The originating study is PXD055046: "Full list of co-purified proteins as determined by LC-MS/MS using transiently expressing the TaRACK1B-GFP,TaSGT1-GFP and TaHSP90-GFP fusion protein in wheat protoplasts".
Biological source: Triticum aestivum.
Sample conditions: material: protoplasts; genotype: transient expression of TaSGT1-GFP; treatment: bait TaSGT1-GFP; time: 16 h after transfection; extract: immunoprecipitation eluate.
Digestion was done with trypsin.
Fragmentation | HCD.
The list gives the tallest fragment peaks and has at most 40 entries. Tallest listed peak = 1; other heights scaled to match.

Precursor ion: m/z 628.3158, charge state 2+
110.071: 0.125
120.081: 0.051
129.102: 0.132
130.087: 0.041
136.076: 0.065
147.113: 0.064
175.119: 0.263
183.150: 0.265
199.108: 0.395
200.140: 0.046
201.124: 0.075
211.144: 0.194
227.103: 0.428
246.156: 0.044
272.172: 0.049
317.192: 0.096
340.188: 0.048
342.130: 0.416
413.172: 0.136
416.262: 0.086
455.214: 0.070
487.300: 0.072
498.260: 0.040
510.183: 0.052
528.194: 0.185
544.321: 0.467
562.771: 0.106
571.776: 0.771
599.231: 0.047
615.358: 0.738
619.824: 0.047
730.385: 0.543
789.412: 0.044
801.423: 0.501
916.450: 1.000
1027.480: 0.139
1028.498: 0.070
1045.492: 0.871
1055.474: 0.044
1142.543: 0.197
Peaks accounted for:
175.119,y(1)+
183.150,a(2)+
199.108,int PE-CO
211.144,b(2)+
227.103,int PE
246.156,y(2)+
317.192,y(3)+
340.188,b(3)+
342.130,int PED
416.262,y(4)+
455.214,b(4)+
487.300,y(5)+
528.194,int PEDAD
544.321,y(6)+
562.771,y(12)-H2O++
571.776,y(12)++
599.231,int PEDADA
615.358,y(7)+
730.385,y(8)+
801.423,y(9)+
916.450,y(10)+
1027.480,y(11)-H2O+
1045.492,y(11)+
1142.543,y(12)+
Candidate: LPEDADAGAVAAR
Reliability: high
Runners-up: nothing close
Theoretical neutral mass: 1254.6204 Da
Matched intensity: 88%
Bonds covered: 12 of 12
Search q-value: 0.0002